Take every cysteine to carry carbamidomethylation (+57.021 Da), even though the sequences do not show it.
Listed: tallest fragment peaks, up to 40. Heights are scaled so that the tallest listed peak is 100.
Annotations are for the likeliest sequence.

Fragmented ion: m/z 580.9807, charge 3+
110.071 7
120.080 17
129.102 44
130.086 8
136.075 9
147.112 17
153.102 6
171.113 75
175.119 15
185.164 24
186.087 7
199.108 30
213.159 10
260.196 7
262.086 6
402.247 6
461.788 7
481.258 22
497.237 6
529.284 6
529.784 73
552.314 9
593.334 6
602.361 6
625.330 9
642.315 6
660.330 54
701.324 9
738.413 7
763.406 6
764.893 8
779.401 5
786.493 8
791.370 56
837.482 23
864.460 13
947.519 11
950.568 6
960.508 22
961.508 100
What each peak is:
y1: 175.119
y3: 402.247
y5: 660.330
y6: 791.370
y13++: 764.893
b2: 213.159
b8: 837.482
b9: 950.568
y5-H2O: 642.315
a2: 185.164
internal-PLGDN: 497.237
Possible sequences:
* VLKPLGDNLMEENIR: fairly high, 90%
PTMs: none | Chemical formula: C75H129N21O24S | Calculated monoisotopic mass: 1739.9240 Da | Backbone bonds with an ion: 6 of 14 | Specificity: one end was not made by the enzyme | Order taken from the database: V1-L2, K3-N8, N13-I14

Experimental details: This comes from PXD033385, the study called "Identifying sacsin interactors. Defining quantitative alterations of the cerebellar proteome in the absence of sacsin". The study's record names Homo sapiens and Mus musculus. The sample: strain: C57BL/6; material: cerebellum; genotype: Sacs knockout; extract: whole tissue lysate (8 M urea); method: Orbitrap Exploris 480. Proteins were digested with trypsin. How were the ions fragmented? By HCD.